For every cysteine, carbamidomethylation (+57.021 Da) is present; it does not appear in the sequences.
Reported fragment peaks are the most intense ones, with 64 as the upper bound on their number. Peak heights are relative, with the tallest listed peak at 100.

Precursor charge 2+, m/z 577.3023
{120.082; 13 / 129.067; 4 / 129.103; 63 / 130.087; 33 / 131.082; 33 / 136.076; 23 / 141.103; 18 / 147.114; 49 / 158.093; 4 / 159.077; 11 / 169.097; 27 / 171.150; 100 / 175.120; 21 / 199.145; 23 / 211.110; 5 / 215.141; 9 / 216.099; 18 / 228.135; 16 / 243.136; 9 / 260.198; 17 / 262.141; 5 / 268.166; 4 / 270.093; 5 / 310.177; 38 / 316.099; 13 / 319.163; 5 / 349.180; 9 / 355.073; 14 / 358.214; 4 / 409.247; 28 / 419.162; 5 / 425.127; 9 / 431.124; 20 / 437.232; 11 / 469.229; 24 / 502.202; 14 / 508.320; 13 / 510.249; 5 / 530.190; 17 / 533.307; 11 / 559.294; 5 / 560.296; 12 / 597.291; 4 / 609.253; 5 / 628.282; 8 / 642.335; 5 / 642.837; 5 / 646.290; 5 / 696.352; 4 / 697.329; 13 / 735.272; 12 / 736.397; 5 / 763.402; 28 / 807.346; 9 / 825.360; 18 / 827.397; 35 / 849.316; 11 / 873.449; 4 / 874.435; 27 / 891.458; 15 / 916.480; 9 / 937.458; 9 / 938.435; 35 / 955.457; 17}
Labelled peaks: 171.150 (a2) | 129.103 (y1-H2O) | 147.114 (y1) | 310.177 (y2) | 827.397 (y7) | 938.435 (y8-NH3) | 130.087 (y1-NH3) | 763.402 (y7-CH4SO) | 409.247 (y3) | 469.229 (y8-H2O++) | 199.145 (b2) | 136.076 (imm(Y)) | 955.457 (y8) | 228.135 (int VQ) | 891.458 (y8-CH4SO) | 508.320 (y4) | 937.458 (y8-H2O) | 628.282 (b6-H2O) | 419.162 (int GM[Oxidation]DV) | 646.290 (b6)
Putative peptide: VVQGM[Oxidation]DVVYK
Est. probability: 99%
Could also be: none found
Modifications: oxidation on M5
Theoretical neutral mass: 1152.5849 Da
Explained intensity: 54%
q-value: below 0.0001
Precursor neutral mass: 1152.590 Da

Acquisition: Material from Arabidopsis thaliana was analysed. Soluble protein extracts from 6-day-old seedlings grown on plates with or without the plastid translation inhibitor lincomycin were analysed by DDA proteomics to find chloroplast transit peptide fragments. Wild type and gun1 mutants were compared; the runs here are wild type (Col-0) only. Sample conditions: strain: Col-0; genotype: wild type; material: seedlings (cotyledons); treatment: none (no lincomycin); time: 6 days after sowing; extract: soluble protein fraction. Proteins were cut into peptides with trypsin. Spectra were acquired on Q Exactive.